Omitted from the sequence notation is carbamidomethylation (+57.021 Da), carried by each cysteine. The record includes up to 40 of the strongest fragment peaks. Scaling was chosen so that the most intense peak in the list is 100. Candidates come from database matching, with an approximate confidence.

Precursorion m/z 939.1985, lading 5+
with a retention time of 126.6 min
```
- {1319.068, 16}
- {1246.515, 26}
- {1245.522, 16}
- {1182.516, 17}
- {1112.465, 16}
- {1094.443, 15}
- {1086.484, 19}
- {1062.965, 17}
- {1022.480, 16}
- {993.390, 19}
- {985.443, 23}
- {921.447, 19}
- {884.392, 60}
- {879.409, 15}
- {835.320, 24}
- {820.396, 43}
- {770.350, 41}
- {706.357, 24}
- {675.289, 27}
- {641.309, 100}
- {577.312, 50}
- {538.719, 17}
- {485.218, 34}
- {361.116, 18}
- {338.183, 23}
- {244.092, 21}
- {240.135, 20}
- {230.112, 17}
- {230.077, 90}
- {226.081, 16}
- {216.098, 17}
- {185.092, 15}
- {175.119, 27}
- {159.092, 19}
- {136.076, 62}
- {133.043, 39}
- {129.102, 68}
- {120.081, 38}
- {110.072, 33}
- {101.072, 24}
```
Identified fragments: y1 = 175.119, y2 = 338.183, y3 = 485.218, y5 = 641.309, y6 = 770.350, y7 = 884.392, y8 = 985.443, y9 = 1086.484, y10 = 1246.515, y18^2 = 1062.965, b2 = 230.077, b3 = 361.116, b5 = 675.289, b6 = 835.320, b8 = 993.390, b9 = 1094.443, y5-CH4SO = 577.312, y6-CH4SO = 706.357, y7-CH4SO = 820.396, y8-CH4SO = 921.447, y10-CH4SO = 1182.516, b9-H2O^2 = 538.719, int TN = 216.098, int TQ = 230.112, int DQ = 244.092, imm Q = 101.072, imm H = 110.072, imm F = 120.081, imm C(cam) = 133.043, imm Y = 136.076, imm W = 159.092
Best hit: DNMKWCGTTQNYDADQKFGFCPMAAHEEICTTNEGVM[Oxidation]YR - good
Mods: oxidation on M37; Molecular formula: C197H291N55O67S6; Theoretical neutral mass: 4690.9379 Da; Backbone bonds with an ion: 16 of 38; Protein: Fibronectin (FN1, P02751); Residues: 441-479; Species: Homo sapiens; Measured neutral mass: 4690.956 Da; Order not fixed by the main ion series: D1-N2, K4-W5, G7-T8, Q10-C21, P22-I29, G35-V36

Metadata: Source species: Homo sapiens. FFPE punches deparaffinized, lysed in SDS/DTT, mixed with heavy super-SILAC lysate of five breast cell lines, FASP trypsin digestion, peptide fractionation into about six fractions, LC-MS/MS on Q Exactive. Recorded for this sample: material: breast tumour tissue (FFPE) spiked with super-SILAC mix. Digest: trypsin. Fragmentation by HCD.